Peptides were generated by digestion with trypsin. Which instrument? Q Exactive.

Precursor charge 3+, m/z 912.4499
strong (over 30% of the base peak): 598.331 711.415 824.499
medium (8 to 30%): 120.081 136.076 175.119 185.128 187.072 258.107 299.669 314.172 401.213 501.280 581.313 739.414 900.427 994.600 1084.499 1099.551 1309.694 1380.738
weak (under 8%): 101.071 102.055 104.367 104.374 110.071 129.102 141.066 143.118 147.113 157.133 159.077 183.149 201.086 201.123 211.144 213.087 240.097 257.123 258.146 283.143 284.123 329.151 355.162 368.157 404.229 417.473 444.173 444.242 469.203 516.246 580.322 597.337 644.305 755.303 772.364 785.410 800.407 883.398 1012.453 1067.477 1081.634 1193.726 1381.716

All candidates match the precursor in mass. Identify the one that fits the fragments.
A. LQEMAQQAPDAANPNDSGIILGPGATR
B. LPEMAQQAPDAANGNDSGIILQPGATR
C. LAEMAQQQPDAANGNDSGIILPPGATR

Best fit: C
The counts of b and y ions that match are 4 for A, 4 for B and 15 for C.

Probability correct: 99%
Ion assignments: 101.071 [immonium Q], 102.055 [immonium E], 157.133 [a2], 159.077 [internal-DA-CO], 175.119 [y1], 183.149 [internal-LP-CO], 185.128 [b2], 187.072 [internal-DA], 201.086 [internal-AE], 211.144 [internal-LP], 213.087 [internal-PD], 257.123 [internal-QQ], 258.107 [internal-DAA], 258.146 [internal-SGI], 284.123 [internal-PDA], 299.669 [y6^2], 314.172 [b3], 355.162 [internal-PDAA], 404.229 [y4], 469.203 [internal-QQPD], 501.280 [y5], 516.246 [b5], 580.322 [y6-H2O], 581.313 [y6-NH3], 598.331 [y6], 644.305 [b6], 711.415 [y7], 772.364 [b7], 824.499 [y8], 883.398 [b8-NH3], 900.427 [b8], 994.600 [y10], 1081.634 [y11]